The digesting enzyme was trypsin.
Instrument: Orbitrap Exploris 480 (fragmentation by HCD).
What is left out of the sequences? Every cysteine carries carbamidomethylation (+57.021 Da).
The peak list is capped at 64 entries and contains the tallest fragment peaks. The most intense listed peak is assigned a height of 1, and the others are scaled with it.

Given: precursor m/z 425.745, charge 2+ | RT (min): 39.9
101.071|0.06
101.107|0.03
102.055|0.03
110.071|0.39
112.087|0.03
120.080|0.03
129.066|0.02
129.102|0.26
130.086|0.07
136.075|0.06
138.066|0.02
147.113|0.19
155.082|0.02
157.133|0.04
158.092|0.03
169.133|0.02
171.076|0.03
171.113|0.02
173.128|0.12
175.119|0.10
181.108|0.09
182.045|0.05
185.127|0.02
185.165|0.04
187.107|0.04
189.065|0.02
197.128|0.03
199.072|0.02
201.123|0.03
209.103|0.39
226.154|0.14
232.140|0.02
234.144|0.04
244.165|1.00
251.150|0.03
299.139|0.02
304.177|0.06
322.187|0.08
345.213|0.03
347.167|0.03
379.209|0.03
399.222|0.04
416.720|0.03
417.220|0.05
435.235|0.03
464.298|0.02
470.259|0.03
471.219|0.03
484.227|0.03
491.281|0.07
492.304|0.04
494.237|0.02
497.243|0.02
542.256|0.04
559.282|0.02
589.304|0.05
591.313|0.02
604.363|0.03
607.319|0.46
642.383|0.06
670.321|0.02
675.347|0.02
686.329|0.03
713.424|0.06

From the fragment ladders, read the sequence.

Precursor: m/z 425.745; charge: 2+; neutral mass: 849.475 Da.

y ladder, read from the C-terminal end, beginning with water plus a proton (19.018):
y1 147.113: +128.095 = K
y2 244.165: +97.052 = P
y 642.383: +398.218 = an unresolved gap
y 713.424: +71.041 = A
Whole peptide (MH+) minus the last y ion: 137.06 = H

b series read N-terminus first; origin at a proton (1.007):
b2 209.103: +208.096 = a gap that could be A + H
b3 322.187: +113.084 = L/I
b4 379.209: +57.022 = G
b6 607.319: +228.110 = a gap that could be D + L/I, or E + V, or M + P
Last b ion to MH+ minus water: 225.15 = a gap that could be K + P

Result: HALG{228.110}PK, incomplete where a mass is shown. Read L as L or I.

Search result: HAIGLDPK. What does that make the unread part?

LD accounts for the 228.110 gap (calc. 228.111).
Whole peptide: calculated 849.471 Da, measured 849.475.

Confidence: very high
Labelled peaks:
- 101.11: imm(K)
- 110.07: imm(H)
- 129.10: y1-H2O
- 130.09: y1-NH3
- 147.11: y1
- 157.13: internal AI-CO
- 171.11: internal IG
- 181.11: a2
- 185.13: internal AI
- 209.10: b2
- 226.15: y2-H2O
- 244.17: y2
- 304.18: b3-H2O
- 322.19: b3
- 379.21: b4
- 399.22: internal IGLD
- 589.30: b6-H2O
- 607.32: b6
- 642.38: y6
- 713.42: y7